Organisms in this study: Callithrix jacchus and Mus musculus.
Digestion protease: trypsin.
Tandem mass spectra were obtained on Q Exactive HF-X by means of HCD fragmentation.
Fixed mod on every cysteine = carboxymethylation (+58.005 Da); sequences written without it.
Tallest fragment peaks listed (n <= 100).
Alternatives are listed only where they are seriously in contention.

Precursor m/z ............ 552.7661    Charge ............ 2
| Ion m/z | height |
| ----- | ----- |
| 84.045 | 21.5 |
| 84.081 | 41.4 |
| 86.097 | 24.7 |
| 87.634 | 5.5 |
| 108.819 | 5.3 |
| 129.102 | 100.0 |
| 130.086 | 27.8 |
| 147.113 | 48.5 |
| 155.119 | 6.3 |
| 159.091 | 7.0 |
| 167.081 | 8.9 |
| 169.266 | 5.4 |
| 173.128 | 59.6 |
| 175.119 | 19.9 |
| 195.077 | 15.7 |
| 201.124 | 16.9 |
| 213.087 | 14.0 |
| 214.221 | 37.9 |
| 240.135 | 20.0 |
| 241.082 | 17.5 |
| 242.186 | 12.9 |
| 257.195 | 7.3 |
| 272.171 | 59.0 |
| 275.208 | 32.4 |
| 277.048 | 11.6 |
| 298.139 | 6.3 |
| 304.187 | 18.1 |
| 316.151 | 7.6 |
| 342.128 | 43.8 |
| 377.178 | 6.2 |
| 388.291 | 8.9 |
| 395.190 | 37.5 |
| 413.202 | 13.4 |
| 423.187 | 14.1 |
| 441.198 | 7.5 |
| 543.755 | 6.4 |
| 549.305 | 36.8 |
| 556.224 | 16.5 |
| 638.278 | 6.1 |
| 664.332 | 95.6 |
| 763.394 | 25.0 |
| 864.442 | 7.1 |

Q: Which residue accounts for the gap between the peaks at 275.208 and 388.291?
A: Peak-to-peak difference 113.083; matches leucine or isoleucine (L/I), residue mass 113.084.

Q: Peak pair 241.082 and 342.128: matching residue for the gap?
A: Taking the difference yields 101.046, in agreement with threonine (T), residue mass 101.048.

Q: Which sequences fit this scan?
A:
1. (pyro)-QETVDCLKK, almost certain, 99%

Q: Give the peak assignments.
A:
ion	m/z
a1	84.045
imm. K-NH3	84.081
imm. L/I	86.097
y1-H2O	129.102
y1-NH3	130.086
y1	147.113
int. TV-CO	173.128
int. TV	201.124
a2	213.087
b2	241.082
int. LK	242.186
y2-H2O	257.195
y2	275.208
int. DC	277.048
int. TVD-H2O	298.139
int. TVD	316.151
b3	342.128
y3	388.291
a4	413.202
b4-H2O	423.187
b4	441.198
p-H2O++	543.755
y4	549.305
b5	556.224
y5	664.332
y6	763.394
y7	864.442